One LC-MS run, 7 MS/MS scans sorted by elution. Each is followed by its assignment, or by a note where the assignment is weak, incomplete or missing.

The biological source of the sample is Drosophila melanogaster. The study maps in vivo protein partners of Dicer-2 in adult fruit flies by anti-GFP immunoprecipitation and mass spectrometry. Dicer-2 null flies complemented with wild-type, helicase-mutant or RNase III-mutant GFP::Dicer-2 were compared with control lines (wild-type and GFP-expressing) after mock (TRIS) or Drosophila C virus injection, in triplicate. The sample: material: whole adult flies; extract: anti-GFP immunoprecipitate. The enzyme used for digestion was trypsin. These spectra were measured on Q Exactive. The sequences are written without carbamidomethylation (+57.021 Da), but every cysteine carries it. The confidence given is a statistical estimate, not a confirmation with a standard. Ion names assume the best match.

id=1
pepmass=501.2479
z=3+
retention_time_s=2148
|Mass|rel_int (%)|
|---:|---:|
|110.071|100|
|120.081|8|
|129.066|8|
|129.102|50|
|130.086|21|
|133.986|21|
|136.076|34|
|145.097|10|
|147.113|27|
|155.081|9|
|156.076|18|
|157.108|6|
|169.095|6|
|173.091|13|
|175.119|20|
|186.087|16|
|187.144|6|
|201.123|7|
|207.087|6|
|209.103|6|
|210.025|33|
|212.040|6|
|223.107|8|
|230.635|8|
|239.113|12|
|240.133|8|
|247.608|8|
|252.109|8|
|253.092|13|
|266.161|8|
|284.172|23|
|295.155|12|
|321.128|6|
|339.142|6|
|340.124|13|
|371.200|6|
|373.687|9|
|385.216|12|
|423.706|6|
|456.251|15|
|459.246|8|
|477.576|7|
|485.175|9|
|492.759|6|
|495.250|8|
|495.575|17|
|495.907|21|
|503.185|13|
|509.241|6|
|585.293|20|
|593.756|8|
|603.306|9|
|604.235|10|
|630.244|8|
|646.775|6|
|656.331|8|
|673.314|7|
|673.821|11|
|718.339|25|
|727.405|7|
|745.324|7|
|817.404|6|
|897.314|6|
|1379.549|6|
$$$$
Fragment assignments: 157.108 y1-H2O, 175.119 y1, 230.635 y3++, 295.155 y4++, 423.706 y6++, 495.250 prec-H2O+++, 495.575 prec-NH3+++, 495.907 prec-NH3+++ 13C, 656.331 b5, 673.314 y10++, 673.821 y10++ 13C, 718.339 y5
Best hit: RLEQEQEERER, 0.75

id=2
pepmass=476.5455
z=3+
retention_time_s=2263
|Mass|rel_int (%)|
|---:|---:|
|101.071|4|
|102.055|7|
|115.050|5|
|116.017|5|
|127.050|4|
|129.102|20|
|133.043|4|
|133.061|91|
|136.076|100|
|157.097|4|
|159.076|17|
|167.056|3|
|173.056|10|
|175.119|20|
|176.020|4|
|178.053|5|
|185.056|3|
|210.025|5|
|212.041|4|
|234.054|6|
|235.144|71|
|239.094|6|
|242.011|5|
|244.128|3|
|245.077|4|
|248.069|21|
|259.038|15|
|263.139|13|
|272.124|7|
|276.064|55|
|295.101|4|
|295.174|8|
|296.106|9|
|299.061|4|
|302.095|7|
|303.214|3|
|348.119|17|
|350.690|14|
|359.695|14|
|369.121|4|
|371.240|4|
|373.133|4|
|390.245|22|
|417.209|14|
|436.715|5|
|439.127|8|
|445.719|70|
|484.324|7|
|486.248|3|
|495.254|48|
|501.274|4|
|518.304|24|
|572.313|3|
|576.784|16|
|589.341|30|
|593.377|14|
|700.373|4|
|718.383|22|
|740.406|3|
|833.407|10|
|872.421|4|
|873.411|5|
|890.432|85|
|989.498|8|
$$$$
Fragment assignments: 101.071 imm Q, 102.055 imm E, 129.102 internal VG-CO, 133.043 imm C(cam), 136.076 imm Y, 157.097 internal VG, 173.056 internal GD, 175.119 y1, 235.144 internal YV-CO, 245.077 internal DE, 248.069 a2, 263.139 internal YV, 272.124 internal VGD, 276.064 b2, 295.174 y5++, 303.214 y2, 350.690 y6-H2O++, 359.695 y6++, 373.133 internal GDEA, 390.245 y3, 417.209 y7++, 436.715 y8-H2O++, 439.127 b3, 445.719 y8++, 486.248 y9-H2O++, 495.254 y9++, 501.274 y4-NH3, 518.304 y4, 572.313 y5-NH3, 576.784 y10++, 589.341 y5, 700.373 y6-H2O, 718.383 y6, 833.407 y7, 872.421 y8-H2O, 873.411 y8-NH3, 890.432 y8, 989.498 y9
Best hit: DCYVGDEAQSKR, 0.99
PTMs: only the fixed ones; Molecular formula: C57H90N18O23S; Backbone bonds with an ion: 10 of 11

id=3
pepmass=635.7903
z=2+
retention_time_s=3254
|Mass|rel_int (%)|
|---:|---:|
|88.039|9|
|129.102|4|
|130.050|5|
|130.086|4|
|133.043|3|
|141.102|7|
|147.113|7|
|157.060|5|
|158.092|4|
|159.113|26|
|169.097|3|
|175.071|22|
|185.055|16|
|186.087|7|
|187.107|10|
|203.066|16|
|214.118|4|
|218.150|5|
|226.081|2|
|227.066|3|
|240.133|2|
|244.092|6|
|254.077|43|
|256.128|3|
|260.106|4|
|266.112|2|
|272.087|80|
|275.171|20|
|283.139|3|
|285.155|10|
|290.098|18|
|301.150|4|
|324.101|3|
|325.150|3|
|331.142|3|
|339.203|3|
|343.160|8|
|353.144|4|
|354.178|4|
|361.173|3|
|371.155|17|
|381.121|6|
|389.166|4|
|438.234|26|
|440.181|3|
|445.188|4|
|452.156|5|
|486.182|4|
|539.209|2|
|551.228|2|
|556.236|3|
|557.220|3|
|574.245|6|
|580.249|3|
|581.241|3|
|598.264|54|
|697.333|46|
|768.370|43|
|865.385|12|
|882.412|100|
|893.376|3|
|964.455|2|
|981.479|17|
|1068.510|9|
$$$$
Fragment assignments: 88.039 a1, 129.102 y1-H2O, 130.086 y1-NH3, 133.043 imm C(cam), 147.113 y1, 158.092 internal NA-CO, 159.113 internal SV-CO, 169.097 internal SV-H2O, 175.071 a2, 185.055 b2-H2O, 186.087 internal NA, 187.107 internal SV, 203.066 b2, 214.118 internal VN, 218.150 y2, 260.106 internal VC, 272.087 b3-H2O, 275.171 y3, 283.139 internal SVN-H2O, 285.155 internal VNA, 290.098 b3, 301.150 internal SVN, 324.101 internal CY, 331.142 internal AVC, 361.173 a4, 371.155 b4-H2O, 381.121 internal CYG, 389.166 b4, 438.234 y4, 445.188 internal NAVC, 452.156 internal CYGA, 486.182 b5-NH3, 556.236 b6-H2O, 557.220 b6-NH3, 574.245 b6, 581.241 y5-NH3, 598.264 y5, 697.333 y6, 768.370 y7, 865.385 y8-NH3, 882.412 y8, 964.455 y9-NH3, 981.479 y9, 1068.510 y10
Best hit: DSSVNAVCYGAK, 0.99
PTMs: only the fixed ones; Molecular formula: C52H83N15O20S; Backbone bonds with an ion: 10 of 11

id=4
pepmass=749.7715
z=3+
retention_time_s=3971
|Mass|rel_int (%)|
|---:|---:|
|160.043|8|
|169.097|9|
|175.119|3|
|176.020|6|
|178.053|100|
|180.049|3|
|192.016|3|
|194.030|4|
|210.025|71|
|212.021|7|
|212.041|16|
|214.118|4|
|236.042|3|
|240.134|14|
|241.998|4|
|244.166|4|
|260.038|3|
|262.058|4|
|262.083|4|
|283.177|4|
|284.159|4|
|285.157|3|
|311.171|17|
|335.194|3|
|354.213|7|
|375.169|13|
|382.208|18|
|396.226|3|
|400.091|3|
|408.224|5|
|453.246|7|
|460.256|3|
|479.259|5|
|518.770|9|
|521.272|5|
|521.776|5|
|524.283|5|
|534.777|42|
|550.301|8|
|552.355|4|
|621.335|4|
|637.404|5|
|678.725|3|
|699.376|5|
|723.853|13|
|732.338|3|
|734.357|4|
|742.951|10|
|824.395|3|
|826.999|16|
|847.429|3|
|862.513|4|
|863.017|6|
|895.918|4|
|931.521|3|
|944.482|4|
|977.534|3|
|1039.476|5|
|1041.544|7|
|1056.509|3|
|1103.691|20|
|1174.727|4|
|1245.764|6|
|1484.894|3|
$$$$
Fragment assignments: 214.118 b3, 240.134 internal AAP, 244.166 y2, 283.177 a4, 285.157 internal AAAA, 311.171 b4, 354.213 a5, 382.208 b5, 408.224 internal PAPAA, 453.246 b6, 479.259 internal PAAAAP, 524.283 b7, 552.355 y11++, 637.404 y6, 742.951 y16++, 826.999 y18++, 862.513 y19++, 863.017 y19++ 13C, 1103.691 y11, 1174.727 y12, 1245.764 y13, 1484.894 y16
Best hit: AAAPAAAAPAPAAAAPAVAKPAPKPK, 0.90
PTMs: none; Molecular formula: C103H171N29O27; Backbone bonds with an ion: 12 of 25

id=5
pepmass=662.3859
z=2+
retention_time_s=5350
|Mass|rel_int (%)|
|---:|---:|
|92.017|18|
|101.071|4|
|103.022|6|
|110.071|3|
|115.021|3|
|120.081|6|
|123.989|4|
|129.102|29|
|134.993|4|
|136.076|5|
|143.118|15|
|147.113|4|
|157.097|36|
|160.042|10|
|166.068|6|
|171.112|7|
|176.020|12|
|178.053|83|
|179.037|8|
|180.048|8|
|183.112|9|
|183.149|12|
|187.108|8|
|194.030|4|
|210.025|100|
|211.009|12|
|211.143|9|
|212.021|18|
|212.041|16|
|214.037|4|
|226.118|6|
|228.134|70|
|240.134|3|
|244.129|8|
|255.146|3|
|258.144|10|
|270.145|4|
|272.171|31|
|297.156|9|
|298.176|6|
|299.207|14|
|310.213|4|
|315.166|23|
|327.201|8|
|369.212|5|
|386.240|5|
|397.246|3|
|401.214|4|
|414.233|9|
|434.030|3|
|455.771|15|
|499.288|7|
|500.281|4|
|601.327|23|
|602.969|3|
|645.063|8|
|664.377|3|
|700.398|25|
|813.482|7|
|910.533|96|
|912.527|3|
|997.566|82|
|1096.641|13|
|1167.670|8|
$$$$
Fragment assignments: 129.102 a2, 143.118 internal VA-CO, 157.097 b2, 171.112 internal VA, 183.149 internal PI-CO, 187.108 internal VS, 211.143 internal PI, 228.134 b3, 240.134 internal AVS-H2O, 255.146 y2-NH3, 258.144 internal AVS, 272.171 y2, 298.176 internal SPI, 299.207 a4, 310.213 internal PIV, 327.201 b4, 386.240 a5, 397.246 internal VSPI, 401.214 y3, 414.233 b5, 455.771 y8++, 499.288 y9++, 500.281 y4, 601.327 y5, 700.398 y6, 813.482 y7, 910.533 y8, 997.566 y9, 1096.641 y10, 1167.670 y11
Best hit: GVAVSPIVTVEPR, 0.99
PTMs: none; Molecular formula: C59H102N16O18; Backbone bonds with an ion: 10 of 12

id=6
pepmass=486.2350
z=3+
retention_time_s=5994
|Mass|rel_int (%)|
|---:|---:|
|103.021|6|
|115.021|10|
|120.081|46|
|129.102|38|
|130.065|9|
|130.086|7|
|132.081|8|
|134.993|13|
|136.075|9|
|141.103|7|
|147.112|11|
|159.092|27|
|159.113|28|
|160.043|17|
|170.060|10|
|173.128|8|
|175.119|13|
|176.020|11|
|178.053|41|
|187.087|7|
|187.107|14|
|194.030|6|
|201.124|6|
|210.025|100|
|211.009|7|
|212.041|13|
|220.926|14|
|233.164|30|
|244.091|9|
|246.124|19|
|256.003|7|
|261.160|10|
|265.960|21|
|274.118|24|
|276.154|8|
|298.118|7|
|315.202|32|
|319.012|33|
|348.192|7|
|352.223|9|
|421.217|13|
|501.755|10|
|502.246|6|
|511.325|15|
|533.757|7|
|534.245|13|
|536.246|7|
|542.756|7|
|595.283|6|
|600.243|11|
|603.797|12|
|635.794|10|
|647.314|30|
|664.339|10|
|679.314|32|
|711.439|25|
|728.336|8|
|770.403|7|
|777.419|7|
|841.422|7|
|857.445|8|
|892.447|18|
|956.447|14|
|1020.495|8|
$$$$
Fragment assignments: 136.075 imm Y, 159.092 imm W, 159.113 a2, 175.119 y1, 187.107 b2, 421.217 y6++, 533.757 y8-H2O++, 534.245 y8-NH3++, 536.246 y4-CH4SO, 542.756 y8++, 600.243 y4, 603.797 y9-CH4SO++, 635.794 y9++, 647.314 y10-CH4SO++, 664.339 y5-CH4SO, 679.314 y10++, 728.336 y5, 777.419 y6-CH4SO, 841.422 y6, 857.445 b7, 892.447 y7-CH4SO, 956.447 y7
Best hit: VSWQDLKDYM(+15.99)R, 0.99
PTMs: oxidation on M10; Molecular formula: C64H97N17O20S; Backbone bonds with an ion: 8 of 10

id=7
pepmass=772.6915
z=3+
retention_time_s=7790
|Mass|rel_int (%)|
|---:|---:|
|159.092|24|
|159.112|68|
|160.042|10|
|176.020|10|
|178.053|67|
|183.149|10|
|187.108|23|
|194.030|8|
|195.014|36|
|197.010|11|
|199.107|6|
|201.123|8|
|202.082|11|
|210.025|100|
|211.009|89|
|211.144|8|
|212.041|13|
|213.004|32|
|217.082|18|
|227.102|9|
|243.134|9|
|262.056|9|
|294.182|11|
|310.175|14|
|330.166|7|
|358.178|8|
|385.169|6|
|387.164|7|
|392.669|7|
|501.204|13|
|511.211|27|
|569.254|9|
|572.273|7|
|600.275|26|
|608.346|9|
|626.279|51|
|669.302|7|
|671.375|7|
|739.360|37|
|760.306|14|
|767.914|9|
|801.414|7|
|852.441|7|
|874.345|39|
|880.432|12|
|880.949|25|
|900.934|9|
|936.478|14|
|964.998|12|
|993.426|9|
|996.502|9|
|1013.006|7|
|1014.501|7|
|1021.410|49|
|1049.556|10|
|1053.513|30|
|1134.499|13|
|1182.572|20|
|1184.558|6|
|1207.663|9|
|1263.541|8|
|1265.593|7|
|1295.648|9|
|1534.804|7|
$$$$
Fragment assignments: 202.082 internal GGS, 310.175 y2, 387.164 b3, 501.204 b4, 511.211 b8++, 569.254 y5, 572.273 a5, 600.275 b5, 626.279 y6, 739.360 y7, 760.306 b6, 852.441 y8, 874.345 b7, 993.426 a8, 996.502 y10, 1021.410 b8, 1053.513 y11, 1134.499 b9, 1182.572 y12, 1263.541 b10, 1295.648 y13
Best hit: RDDNVCNFLEGGSLIGGSDYK, 0.99
PTMs: only the fixed ones; Molecular formula: C97H150N28O36S; Backbone bonds with an ion: 14 of 20